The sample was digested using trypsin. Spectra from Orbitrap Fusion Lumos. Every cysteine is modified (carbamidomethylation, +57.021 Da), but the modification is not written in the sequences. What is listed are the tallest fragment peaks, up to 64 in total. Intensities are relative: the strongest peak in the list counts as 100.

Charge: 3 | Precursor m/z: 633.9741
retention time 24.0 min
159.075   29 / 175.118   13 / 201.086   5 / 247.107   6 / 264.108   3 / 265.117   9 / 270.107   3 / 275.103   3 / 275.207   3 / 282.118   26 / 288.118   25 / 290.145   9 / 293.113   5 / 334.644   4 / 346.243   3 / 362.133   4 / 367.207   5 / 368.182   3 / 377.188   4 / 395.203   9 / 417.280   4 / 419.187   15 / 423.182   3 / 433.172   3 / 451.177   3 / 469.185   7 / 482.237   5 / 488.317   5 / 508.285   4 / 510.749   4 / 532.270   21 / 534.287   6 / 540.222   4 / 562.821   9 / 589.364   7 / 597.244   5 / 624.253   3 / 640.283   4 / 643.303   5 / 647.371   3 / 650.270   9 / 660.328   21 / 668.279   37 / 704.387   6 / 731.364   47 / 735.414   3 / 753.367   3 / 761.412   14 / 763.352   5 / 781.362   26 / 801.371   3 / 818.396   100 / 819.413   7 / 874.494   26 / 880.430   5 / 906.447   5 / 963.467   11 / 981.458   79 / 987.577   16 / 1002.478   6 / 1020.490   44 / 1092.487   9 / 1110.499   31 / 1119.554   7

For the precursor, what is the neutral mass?
1898.900 Da. Working: subtract the proton mass 1.00728 from the m/z, then multiply by 3.

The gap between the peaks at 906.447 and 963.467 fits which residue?
The gap amounts to 57.020; the matching residue is glycine (G) at residue mass 57.021.

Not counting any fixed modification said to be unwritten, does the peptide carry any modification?
Yes. Reportable: an acetaldehyde adduct on the N-terminus and oxidation on M2.

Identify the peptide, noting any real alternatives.
[Delta:H(2)C(2)]-TM[Oxidation]GHAGAIVGGSDDTAAAKK
Match probability: 0.85

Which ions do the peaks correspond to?
275.207: y2, 346.243: y3, 417.280: y4, 488.317: y5, 589.364: y6, 704.387: y7, 819.413: y8, 906.447: y9, 963.467: y10, 482.237: y10++, 1020.490: y11, 510.749: y11++, 1119.554: y12, 275.103: b2, 469.185: b4, 540.222: b5, 597.244: b6, 668.279: b7, 334.644: b7++, 781.362: b8, 880.430: b9, 1002.478: y11-H2O, 451.177: b4-H2O, 650.270: b7-H2O, 763.352: b8-H2O, 247.107: a2, 640.283: a7, 753.367: a8, 270.107: int DTA-H2O, 288.118: int DTA